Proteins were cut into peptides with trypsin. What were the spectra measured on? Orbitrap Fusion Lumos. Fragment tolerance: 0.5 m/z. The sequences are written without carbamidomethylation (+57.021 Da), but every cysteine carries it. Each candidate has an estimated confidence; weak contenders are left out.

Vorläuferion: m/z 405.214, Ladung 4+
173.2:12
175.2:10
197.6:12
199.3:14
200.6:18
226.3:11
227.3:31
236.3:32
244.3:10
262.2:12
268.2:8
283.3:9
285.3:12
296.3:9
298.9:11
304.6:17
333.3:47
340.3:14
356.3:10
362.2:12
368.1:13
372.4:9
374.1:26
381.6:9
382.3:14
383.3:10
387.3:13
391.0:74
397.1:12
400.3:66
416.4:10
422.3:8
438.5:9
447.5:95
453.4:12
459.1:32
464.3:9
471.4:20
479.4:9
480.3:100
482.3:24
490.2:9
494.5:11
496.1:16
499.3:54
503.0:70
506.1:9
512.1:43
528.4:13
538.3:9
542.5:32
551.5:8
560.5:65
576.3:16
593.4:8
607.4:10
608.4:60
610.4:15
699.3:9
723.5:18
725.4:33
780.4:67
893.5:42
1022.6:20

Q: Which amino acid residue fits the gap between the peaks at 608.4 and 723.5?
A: Taking the difference yields 115.1, in agreement with aspartate (D), residue mass 115.0.

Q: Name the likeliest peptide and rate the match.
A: DQRVPELGDKFASR (prob. 99%)

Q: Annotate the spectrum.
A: 175.2 y1 +R | 262.2 y2 +S | 333.3 y3 +A | 480.3 y4 +F | 608.4 y5 +K | 723.5 y6 +D | 362.2 y6²⁺ | 780.4 y7 +G | 391.0 y7²⁺ | 893.5 y8 +L | 447.5 y8²⁺ | 1022.6 y9 +E | 512.1 y9²⁺ | 560.5 y10²⁺ +P | 459.1 y12³⁺ +RV | 400.3 b3 +DQR | 200.6 b3²⁺ | 499.3 b4 +V | 725.4 b6 +PE | 506.1 b9²⁺ +LGD | 471.4 a4 | 244.3 b2 or y2-H2O | 298.9 b5²⁺ or y8³⁺ | 482.3 b4-NH3 or b13³⁺

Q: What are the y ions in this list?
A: y1, y2, y3, y4, y5, y6, y7, y8, y9, y10 and y12.